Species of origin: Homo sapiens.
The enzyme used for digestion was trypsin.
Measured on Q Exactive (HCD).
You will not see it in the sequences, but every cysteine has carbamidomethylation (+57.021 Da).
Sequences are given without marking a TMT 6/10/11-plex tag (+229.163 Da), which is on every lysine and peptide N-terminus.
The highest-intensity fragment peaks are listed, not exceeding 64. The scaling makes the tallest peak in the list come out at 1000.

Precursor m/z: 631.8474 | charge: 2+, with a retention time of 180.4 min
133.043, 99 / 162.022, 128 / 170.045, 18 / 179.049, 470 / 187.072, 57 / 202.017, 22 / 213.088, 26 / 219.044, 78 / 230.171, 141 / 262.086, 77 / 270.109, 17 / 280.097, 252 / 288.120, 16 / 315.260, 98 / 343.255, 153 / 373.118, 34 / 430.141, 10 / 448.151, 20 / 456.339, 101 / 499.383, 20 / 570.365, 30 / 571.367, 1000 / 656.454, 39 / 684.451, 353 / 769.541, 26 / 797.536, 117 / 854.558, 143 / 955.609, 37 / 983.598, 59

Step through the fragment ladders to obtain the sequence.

With a charge of 2+, the precursor at m/z 631.8474 amounts to 1261.680 Da as a neutral molecule.

In the b series, reading runs from the N-terminus and begins at a proton (1.007):
b1 343.255: +342.248 = L/I with the terminal +229.16
b2 456.339: +113.084 = L/I
b3 571.367: +115.028 = D
b4 684.451: +113.084 = L/I
b5 797.536: +113.085 = L/I
b6 854.558: +57.022 = G
b7 983.598: +129.040 = E
Step from the final b ion to the whole peptide (MH+ - H2O): 261.08 = a gap consistent with C(+57.02) + T, or M(+15.99) + N

Partial sequence: LLDLLGE[261.08]. I and L are not distinguished.

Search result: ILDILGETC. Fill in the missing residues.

Gap 261.08 -> TC[Carbamidomethyl] (261.078)
Peptide mass: 1261.679 Da (calculated).

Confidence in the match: 99%
Peak identities: 133.043 (immonium C(cam)); 179.049 (y1); 187.072 (int GE); 230.171 (tag ion); 262.086 (y2-H2O); 270.109 (int GET-H2O); 280.097 (y2); 288.120 (int GET); 315.260 (a1); 343.255 (b1); 448.151 (y4-H2O); 456.339 (b2); 571.367 (b3); 656.454 (a4); 684.451 (b4); 769.541 (a5); 797.536 (b5); 854.558 (b6); 955.609 (a7); 983.598 (b7)